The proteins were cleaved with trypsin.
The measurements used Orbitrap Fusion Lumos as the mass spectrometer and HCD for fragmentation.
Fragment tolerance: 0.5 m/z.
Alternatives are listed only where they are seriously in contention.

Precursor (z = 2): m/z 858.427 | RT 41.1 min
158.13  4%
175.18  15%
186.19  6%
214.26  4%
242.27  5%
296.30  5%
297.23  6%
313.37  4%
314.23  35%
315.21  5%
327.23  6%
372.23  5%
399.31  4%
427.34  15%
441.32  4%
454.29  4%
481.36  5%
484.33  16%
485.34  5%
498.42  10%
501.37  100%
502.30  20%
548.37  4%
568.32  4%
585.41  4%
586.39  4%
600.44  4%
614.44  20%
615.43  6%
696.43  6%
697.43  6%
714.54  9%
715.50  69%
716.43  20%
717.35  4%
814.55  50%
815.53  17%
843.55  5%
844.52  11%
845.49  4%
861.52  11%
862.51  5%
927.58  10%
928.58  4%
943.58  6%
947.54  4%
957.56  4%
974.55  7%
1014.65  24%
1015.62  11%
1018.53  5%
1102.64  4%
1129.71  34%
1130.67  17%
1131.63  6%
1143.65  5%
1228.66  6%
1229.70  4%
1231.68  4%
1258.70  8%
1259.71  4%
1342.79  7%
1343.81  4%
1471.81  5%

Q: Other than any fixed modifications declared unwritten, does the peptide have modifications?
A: No reportable modification.

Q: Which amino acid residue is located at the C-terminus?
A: R, arginine.

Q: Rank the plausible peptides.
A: ETNLDEAVEDLIAQR - 99%

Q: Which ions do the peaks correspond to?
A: {"715.50": "y6", "1014.65": "y9", "716.43": "y6 isotope", "175.18": "y1", "844.52": "y7", "1015.62": "y9 isotope", "1258.70": "y11", "1342.79": "b12", "943.58": "y8", "327.23": "b3-H2O", "1143.65": "y10", "441.32": "b4-NH3", "1343.81": "b12 isotope", "600.44": "y5", "158.13": "y1-NH3", "1259.71": "y11 isotope", "845.49": "y7 isotope"}

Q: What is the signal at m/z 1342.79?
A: mz=1342.79; ion=b12; description=the first 12 residues (ETNLDEAVEDLI), charge 1+

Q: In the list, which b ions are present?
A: b12.

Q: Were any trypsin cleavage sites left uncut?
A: No missed sites.